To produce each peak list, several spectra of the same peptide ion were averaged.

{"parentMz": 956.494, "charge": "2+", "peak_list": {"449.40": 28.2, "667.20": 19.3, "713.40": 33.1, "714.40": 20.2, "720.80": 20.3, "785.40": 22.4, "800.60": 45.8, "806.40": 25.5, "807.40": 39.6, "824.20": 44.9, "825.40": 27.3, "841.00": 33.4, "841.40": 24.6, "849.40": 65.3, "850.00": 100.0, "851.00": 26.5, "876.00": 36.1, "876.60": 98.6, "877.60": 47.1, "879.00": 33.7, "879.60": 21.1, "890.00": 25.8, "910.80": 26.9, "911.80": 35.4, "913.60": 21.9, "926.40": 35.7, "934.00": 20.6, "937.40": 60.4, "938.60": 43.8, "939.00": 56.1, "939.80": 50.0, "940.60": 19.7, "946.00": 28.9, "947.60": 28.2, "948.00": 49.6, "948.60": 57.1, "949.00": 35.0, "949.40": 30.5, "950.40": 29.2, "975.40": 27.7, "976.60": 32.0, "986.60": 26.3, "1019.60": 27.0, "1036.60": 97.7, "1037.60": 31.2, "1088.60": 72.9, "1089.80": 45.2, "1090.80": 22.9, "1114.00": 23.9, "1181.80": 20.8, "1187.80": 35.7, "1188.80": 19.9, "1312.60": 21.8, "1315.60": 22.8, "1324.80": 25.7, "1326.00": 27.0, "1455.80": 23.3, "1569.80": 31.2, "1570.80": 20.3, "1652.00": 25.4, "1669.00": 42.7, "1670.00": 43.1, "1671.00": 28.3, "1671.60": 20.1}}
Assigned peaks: 713.40 [y6] | 714.40 [y6 13C] | 720.80 [y12 2+ or b13 2+] | 785.40 [b14 2+] | 806.40 [b8-H2O] | 824.20 [b8] | 849.40 [y15 2+] | 876.60 [y7] | 877.60 [y7 13C] | 937.40 [b9] | 938.60 [b9 13C] | 947.60 [precursor-H2O 2+] | 975.40 [y8] | 1019.60 [b10-NH3] | 1036.60 [b10] | 1037.60 [b10 13C] | 1088.60 [y9] | 1187.80 [y10] | 1188.80 [y10 13C] | 1312.60 [b12] | 1324.80 [y11] | 1569.80 [b14] | 1570.80 [b14 13C] | 1669.00 [b15] | 1670.00 [b15 13C]
Sequence: VDSNGDHVLVYLQEVPK
Confidence in the match: almost certain, 99%
Mods: none
Matched intensity: 44%
Bonds covered: 10 of 16

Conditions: The biological source of the sample is Danio rerio. Fragmentation was done with CID. The fragment scans are low resolution (about ±0.5 m/z).